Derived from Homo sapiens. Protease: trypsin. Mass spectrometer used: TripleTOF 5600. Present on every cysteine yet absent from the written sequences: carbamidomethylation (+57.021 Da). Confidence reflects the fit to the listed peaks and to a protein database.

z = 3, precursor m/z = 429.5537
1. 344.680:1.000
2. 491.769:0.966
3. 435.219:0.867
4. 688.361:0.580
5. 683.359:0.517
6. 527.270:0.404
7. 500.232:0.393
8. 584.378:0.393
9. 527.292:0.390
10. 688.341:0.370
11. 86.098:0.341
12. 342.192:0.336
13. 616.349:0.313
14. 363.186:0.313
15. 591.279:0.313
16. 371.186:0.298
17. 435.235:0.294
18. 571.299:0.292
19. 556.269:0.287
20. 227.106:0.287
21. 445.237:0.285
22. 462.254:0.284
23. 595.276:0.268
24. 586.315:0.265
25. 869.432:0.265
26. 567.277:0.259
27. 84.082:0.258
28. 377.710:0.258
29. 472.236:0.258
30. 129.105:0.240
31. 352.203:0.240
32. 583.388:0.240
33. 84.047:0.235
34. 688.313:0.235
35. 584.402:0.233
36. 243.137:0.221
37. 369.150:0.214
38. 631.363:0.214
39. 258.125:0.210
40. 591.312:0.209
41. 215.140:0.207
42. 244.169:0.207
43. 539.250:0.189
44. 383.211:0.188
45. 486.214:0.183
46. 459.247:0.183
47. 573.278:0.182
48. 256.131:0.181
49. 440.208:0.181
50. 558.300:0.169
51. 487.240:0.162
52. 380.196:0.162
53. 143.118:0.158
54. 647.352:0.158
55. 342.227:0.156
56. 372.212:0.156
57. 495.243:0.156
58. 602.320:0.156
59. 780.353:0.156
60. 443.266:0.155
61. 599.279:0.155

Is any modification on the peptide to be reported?
The answer is no.

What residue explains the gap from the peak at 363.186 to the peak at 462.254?
The gap is 99.068, which matches valine (V), residue mass 99.068.

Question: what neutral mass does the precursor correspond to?
Using (m/z − 1.00728) × 3, the mass is 1285.639 Da.

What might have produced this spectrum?
#1 LEAEGVPEVSEK [0.98]

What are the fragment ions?
363.186 is y3, 462.254 is y4, 688.361 is y6, 344.680 is y6++, 487.240 is y9++, 243.137 is b2, 500.232 is b5, 445.237 is y4-NH3, 573.278 is y5-H2O, 215.140 is a2, 472.236 is a5, 86.098 is imm. L/I